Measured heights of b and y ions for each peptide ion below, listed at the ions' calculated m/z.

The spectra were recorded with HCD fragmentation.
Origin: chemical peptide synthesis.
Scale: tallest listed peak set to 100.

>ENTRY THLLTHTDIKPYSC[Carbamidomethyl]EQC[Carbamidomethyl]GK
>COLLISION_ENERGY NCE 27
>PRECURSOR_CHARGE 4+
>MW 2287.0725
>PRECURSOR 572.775
m/z       Abundance Ion
-----------------------------
1128.445  18        y9
912.406   5         y15^2
868.329   17        y7
861.882   5         y14^2
793.353   30        y13^2
781.297   11        y6
742.829   17        y12^2
729.682   7         y18^3
685.316   14        y11^2
683.996   100       y17^3
646.301   16        y16^3
642.312   6         b16^3
628.774   6         y10^2
621.266   7         y5
608.607   11        y15^3
574.924   15        y14^3
564.726   21        y9^2
492.223   9         y4
474.258   4         b12^3
460.235   8         b8^2
402.722   5         b7^2
364.165   5         y3
352.198   26        b3
239.114   65        b2
147.113   9         y1
//

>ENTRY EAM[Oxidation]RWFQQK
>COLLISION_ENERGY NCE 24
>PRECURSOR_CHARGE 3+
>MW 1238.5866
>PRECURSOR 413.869
m/z       Abundance Ion
-----------------------------
736.378   18        y5
690.303   13        b5
555.779   15        y8^2
550.298   85        y4
520.261   47        y7^2
446.743   100       y6^2
403.230   48        y3
275.653   9         y4^2
275.171   17        y2
202.119   3         y3^2
147.113   26        y1
//

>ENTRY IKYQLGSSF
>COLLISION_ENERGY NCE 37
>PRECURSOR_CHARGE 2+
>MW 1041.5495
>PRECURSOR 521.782
m/z       Abundance Ion
-----------------------------
929.473   6         y8
877.478   2         b8
790.446   1         b7
703.414   1         b6
646.392   3         b5
533.308   9         b4
510.256   4         y5
397.172   1         y4
340.150   2         y3
253.118   48        y2
242.186   11        b2
166.086   100       y1
//

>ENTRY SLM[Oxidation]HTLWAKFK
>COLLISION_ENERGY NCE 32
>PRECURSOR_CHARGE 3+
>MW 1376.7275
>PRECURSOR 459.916
m/z       Abundance Ion
-----------------------------
893.524   36        y7
679.393   76        y5
589.313   66        y9^2
586.265   18        b5
515.795   18        y8^2
493.313   84        y4
485.218   12        b4
422.276   38        y3
340.200   10        y5^2
294.181   98        y2
293.636   13        b5^2
201.123   72        b2
147.113   100       y1
//

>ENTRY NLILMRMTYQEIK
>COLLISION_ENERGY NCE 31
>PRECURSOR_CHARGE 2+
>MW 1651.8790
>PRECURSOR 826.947
m/z       Abundance Ion
-----------------------------
1506.781  46        b12
1425.759  25        y11
1393.697  100       b11
1312.675  33        y10
1264.654  38        b10
1199.591  22        y9
1136.595  32        b9
973.532   36        b8
912.450   16        y7
872.484   10        b7
741.444   13        b6
713.383   17        y11^2
697.352   13        b11^2
680.361   14        y5
632.831   13        b10^2
517.298   13        y4
454.302   14        b4
389.239   20        y3
371.226   24        b6^2
341.218   70        b3
260.197   90        y2
228.134   96        b2
147.113   96        y1
//

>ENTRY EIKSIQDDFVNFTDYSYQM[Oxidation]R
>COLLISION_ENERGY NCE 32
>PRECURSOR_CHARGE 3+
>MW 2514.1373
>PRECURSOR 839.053
m/z       Abundance Ion
-----------------------------
1439.626  3         y11
1340.558  39        y10
1289.637  20        b11
1226.515  28        y9
1175.594  20        b10
1079.446  96        y8
1076.526  53        b9
978.399   100       y7
929.457   67        b8
863.372   75        y6
814.430   10        b7
718.856   4         b12^2
700.308   99        y5
699.404   13        b6
645.322   4         b11^2
613.276   50        y4
571.345   12        b5
538.767   6         b9^2
465.232   9         b8^2
458.261   9         b4
450.213   26        y3
432.189   6         y6^2
371.229   8         b3
322.154   18        y2
243.134   7         b2
175.119   17        y1
//

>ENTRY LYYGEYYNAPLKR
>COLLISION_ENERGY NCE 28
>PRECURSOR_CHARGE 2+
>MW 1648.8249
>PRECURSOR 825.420
m/z       Abundance Ion
-----------------------------
1536.748  1         y12
1475.721  1         b12
1373.685  30        y11
1347.626  1         b11
1210.621  32        y10
1153.600  10        y9
1137.489  3         b9
1066.452  1         b8
1024.557  32        y8
952.409   2         b7
861.494   38        y7
789.345   6         b6
768.878   26        y12^2
698.431   29        y6
687.346   100       y11^2
626.282   9         b5
605.814   21        y10^2
584.388   17        y5
577.304   5         y9^2
513.351   29        y4
512.782   7         y8^2
497.239   4         b4
440.218   7         b3
431.251   1         y7^2
416.298   1         y3
349.719   1         y6^2
303.214   3         y2
277.155   48        b2
175.119   14        y1
//

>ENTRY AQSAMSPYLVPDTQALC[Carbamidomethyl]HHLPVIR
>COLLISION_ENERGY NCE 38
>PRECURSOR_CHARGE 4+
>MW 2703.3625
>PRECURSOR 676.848
m/z       Abundance Ion
-----------------------------
1656.864  4         y14
1559.811  2         y13
1444.784  1         y12
1343.736  2         y11
1215.678  10        y10
1144.641  12        y9
1031.557  18        y8
1016.543  1         y17^2
949.445   4         b9
878.470   7         y15^2
871.526   17        y7
836.361   12        b8
828.936   68        y14^2
780.409   14        y13^2
734.467   31        y6
722.896   24        y12^2
673.297   5         b7
672.372   4         y11^2
608.343   12        y10^2
597.408   32        y5
576.245   9         b6
572.824   5         y9^2
552.959   12        y14^3
516.282   6         y8^2
489.213   4         b5
484.324   100       y4
436.267   6         y7^2
387.271   3         y3
367.737   5         y6^2
358.172   5         b4
288.203   7         y2
287.135   11        b3
242.666   1         y4^2
200.103   37        b2
175.119   32        y1
//

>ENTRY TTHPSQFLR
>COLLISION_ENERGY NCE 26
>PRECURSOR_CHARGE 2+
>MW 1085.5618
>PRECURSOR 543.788
m/z       Abundance Ion
-----------------------------
884.474   7         y7
747.415   100       y6
652.305   1         b6
650.362   5         y5
524.246   1         b5
493.264   4         y8^2
442.741   62        y7^2
435.271   1         y3
374.211   5         y6^2
340.162   33        b3
288.203   1         y2
203.103   2         b2
175.119   4         y1
//